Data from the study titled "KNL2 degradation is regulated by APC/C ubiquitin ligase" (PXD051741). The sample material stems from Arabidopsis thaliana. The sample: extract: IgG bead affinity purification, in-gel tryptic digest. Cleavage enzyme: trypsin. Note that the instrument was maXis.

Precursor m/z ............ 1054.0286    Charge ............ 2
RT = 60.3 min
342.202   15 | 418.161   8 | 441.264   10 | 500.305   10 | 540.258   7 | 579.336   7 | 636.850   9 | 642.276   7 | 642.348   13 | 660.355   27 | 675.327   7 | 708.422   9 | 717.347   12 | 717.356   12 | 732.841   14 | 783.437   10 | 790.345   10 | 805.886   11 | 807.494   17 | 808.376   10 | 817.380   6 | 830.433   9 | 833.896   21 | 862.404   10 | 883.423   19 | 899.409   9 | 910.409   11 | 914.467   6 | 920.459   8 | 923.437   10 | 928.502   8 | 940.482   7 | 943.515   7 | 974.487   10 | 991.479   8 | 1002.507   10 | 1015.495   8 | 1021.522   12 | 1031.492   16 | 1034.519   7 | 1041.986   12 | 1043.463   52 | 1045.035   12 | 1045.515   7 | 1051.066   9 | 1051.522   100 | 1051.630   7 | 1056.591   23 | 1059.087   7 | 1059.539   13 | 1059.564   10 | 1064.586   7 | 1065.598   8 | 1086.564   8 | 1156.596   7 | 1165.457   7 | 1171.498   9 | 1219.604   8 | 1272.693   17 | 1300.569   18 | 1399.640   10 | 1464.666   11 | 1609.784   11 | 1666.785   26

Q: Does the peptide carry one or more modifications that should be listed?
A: Yes. To be listed: oxidation on M15.

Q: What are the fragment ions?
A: 1043.463 (y8), 1666.785 (y14), 833.896 (y14 2+), 883.423 (y15 2+), 1300.569 (y10), 1272.693 (b12-H2O), 807.494 (b8), 342.202 (b3), 1045.035 (precursor-H2O 2+), 1609.784 (y13), 441.264 (b4), 1399.640 (y11), 1171.498 (y9), 708.422 (b7), 1065.598 (b10 13C), 642.276 (y10-NH3 2+), 1045.515 (precursor-NH3 2+), 540.258 (y4), 1064.586 (b10), 817.380 (y6)

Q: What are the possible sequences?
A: LDLVGPIVEQPEYNM(+15.99)FAR - 0.99

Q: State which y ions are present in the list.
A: y4, y6, y8, y9, y10, y11, y13, y14 and y15.

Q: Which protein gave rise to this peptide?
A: Probable voltage-gated potassium channel subunit beta (KAB1, O23016), residues 169 to 186.

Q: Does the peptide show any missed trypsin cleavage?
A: Count: 0.